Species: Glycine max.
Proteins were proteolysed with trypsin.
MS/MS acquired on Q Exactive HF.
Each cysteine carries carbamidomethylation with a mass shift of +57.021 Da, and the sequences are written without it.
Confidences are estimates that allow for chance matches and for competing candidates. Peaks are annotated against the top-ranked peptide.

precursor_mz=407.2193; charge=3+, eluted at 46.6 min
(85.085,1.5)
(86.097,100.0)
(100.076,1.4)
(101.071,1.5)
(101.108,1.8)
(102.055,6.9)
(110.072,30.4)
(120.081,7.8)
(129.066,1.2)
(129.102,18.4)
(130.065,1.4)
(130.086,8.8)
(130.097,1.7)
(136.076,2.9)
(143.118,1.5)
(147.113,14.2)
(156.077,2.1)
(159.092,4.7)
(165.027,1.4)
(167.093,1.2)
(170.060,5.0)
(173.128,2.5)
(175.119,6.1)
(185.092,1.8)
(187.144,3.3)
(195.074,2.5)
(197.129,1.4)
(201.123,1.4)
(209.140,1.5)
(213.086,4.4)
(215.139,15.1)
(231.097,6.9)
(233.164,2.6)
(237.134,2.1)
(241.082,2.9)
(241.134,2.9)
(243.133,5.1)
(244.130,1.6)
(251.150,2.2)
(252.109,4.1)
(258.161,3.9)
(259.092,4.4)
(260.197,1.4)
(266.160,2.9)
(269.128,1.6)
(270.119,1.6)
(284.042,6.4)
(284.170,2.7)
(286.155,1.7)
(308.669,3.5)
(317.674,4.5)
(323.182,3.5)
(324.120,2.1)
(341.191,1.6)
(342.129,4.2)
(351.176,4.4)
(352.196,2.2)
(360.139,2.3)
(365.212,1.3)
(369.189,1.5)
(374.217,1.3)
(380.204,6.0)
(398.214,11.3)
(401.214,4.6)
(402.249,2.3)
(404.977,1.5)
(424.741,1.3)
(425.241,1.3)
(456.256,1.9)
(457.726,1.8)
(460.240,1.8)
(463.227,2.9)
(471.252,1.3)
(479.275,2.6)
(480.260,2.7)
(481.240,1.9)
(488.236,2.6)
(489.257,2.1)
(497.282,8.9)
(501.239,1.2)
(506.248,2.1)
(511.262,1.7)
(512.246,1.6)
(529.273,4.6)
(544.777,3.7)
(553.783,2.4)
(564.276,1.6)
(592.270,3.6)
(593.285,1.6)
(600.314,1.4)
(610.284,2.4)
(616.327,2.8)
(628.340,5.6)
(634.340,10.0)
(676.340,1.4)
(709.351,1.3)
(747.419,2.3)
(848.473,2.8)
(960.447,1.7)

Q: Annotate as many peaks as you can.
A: y_1 +K (147.11), y_2 +H (284.17), y_3 +G (341.19), y_4 +G (398.21), y_5 +V (497.28), y_6 +H (634.34), y_6++ (317.67), y_7 +L (747.42), y_7++ (374.22), y_8 +T (848.47), y_8++ (424.74), y_9++ +E (489.26), y_10++ +E (553.78), b_2 +IE (243.13), y_1-H2O (129.10), y_1-NH3 (130.09), y_2-H2O (266.16), y_3-H2O (323.18), y_4-H2O (380.20), y_5-NH3 (480.26), y_10-H2O++ (544.78), a_2 (215.14), prec-H2O+++ (401.21), HV-CO internal (209.14), ET-H2O internal (213.09), ET internal (231.10), HV internal (237.13), EE-H2O internal (241.08), LH internal (251.15), GGH internal (252.11), EE internal (259.09), EET-H2O internal (342.13), HVGG internal (351.18), TLH internal (352.20), EET internal (360.14), ETLH internal (481.24), imm L/I (86.10), imm K (101.11), imm E (102.06), imm H (110.07), y_8++ isotope (425.24)

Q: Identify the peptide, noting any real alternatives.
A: IEETLHVGGHK (99%)

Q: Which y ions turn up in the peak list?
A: y1, y2, y3, y4, y5, y6, y7, y8, y9 and y10.

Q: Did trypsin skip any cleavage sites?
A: There are none.

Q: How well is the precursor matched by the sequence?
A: theoretical_mz=407.2192; error=+0.3 ppm.